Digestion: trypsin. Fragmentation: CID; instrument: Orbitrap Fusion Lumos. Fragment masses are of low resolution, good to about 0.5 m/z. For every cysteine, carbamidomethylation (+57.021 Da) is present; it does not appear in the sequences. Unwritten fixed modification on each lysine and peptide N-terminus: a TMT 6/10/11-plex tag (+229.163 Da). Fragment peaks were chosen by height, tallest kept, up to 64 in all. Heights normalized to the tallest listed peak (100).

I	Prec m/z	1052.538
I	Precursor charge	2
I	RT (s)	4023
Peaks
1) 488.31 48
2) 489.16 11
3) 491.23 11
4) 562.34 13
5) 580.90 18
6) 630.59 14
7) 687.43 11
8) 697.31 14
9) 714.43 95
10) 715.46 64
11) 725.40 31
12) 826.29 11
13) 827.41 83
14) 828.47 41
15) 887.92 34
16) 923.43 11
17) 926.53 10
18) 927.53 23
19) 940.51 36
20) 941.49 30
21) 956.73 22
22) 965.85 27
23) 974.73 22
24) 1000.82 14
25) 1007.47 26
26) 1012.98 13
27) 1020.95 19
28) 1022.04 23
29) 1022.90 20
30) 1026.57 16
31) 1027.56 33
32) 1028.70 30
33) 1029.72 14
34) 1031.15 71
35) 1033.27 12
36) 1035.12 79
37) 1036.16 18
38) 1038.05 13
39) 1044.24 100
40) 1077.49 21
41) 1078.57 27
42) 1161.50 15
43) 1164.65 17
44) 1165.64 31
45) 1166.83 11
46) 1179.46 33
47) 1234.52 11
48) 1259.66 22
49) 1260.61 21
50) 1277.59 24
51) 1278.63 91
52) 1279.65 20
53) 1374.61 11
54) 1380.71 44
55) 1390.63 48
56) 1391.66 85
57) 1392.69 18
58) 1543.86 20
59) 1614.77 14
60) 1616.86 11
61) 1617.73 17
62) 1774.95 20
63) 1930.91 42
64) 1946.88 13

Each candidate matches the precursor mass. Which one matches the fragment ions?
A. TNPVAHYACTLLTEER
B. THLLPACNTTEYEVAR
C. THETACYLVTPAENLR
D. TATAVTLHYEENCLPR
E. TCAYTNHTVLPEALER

It is E, TCAYTNHTVLPEALER.

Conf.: secure
Matched peaks: 488.31 y4 | 489.16 y4 isotope | 491.23 b2 | 562.34 b3 | 697.31 a4 or y6-NH3 | 714.43 y6 | 725.40 b4 | 826.29 b5 | 827.41 y7 | 828.47 y7 isotope | 887.92 y15 2+ | 923.43 b6-NH3 | 926.53 y8 | 940.51 b6 | 1027.56 y9 | 1077.49 b7 | 1161.50 b8-NH3 | 1164.65 y10 | 1259.66 b9-H2O | 1277.59 b9 | 1278.63 y11 | 1279.65 y11 isotope | 1390.63 b10 | 1616.86 b12